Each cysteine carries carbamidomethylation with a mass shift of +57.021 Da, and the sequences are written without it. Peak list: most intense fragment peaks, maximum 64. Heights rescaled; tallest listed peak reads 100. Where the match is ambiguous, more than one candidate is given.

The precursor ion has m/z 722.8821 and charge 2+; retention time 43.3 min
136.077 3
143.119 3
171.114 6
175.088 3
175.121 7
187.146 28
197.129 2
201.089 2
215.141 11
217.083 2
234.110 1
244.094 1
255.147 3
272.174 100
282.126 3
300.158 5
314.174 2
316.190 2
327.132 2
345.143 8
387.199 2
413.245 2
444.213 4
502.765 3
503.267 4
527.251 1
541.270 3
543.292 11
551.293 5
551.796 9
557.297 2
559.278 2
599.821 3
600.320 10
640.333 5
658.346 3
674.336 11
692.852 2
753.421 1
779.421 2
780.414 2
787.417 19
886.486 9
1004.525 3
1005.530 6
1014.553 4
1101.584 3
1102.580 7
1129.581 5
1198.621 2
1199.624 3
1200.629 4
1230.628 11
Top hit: TITDQVLMGVDPR
Confidence in the match: 99%
Elemental formula: C61H105N17O21S; Precursor error: +7.3 ppm; Intensity explained: 72%; Cleavages seen: 10 of 12; Protein: Apoptosis facilitator Bcl-2-like protein 14 (BCL2L14, Q9BZR8); Protein's organism: Homo sapiens; Order taken from the database: T1-I2, G9-V10
Peak annotations: y1 at 175.121, y2 at 272.174, y3 at 387.199, y5 at 543.292, y6 at 674.336, y7 at 787.417, y8 at 886.486, y9 at 1014.553, y10 at 1129.581, y11 at 1230.628, b2 at 215.141, b3 at 316.190, b5 at 559.278, b6 at 658.346, y2-NH3 at 255.147, b2-H2O at 197.129, b5-H2O at 541.270, b6-H2O at 640.333, b7-H2O at 753.421, a2 at 187.146, internal-TD at 217.083, internal-DQ at 244.094, internal-TDQ-H2O at 327.132, internal-TDQ at 345.143, internal-TDQV at 444.213

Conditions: The origin of the sample is Homo sapiens. The proteins had been digested by trypsin. These are HCD spectra.